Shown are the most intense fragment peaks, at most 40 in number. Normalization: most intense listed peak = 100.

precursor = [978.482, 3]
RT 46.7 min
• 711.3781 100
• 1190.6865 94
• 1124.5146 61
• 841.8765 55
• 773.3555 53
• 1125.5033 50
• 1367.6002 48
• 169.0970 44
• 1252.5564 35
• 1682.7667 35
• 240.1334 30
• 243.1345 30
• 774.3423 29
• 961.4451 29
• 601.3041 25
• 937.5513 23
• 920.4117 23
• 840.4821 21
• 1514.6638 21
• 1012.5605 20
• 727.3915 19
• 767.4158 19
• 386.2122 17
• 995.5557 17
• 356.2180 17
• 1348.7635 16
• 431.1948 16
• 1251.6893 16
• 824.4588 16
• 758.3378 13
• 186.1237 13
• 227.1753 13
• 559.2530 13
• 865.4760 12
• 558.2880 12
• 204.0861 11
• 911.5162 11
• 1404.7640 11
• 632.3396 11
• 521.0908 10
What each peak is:
y4 386.2122
y6 601.3041
y8 773.3555
y9 920.4117
y11 1124.5146
y13 1252.5564
y14 1367.6002
y15 1514.6638
y17 1682.7667
y17 2+ 841.8765
y20 2+ 961.4451
b2 243.1345
b3 356.2180
b7 727.3915
b8 840.4821
b9 911.5162
b10 1012.5605
b13 1251.6893
b14 1348.7635
b10-NH3 995.5557
int. PA 169.0970
int. PAA 240.1334
int. PAFN(deam) 431.1948
int. PAFN(deam)GA 559.2530
Interpretation: IEIVGTNIATPAAPAFN(deam)GAFGFGDTNGGPR [very strong, 99%]
Modified residues: deamidation on N17 | Elemental formula: C131H197N35O42 | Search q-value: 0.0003 | Source protein: ALY protein (aly, Q68VB5) | Measured neutral mass: 2932.424 Da

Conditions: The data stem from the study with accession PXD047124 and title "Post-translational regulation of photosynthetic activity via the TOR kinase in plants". The specimen is from Nicotiana benthamiana. Sample details: material: leaf. The proteins underwent trypsin digestion. Note that the data were acquired on Q Exactive with HCD fragmentation.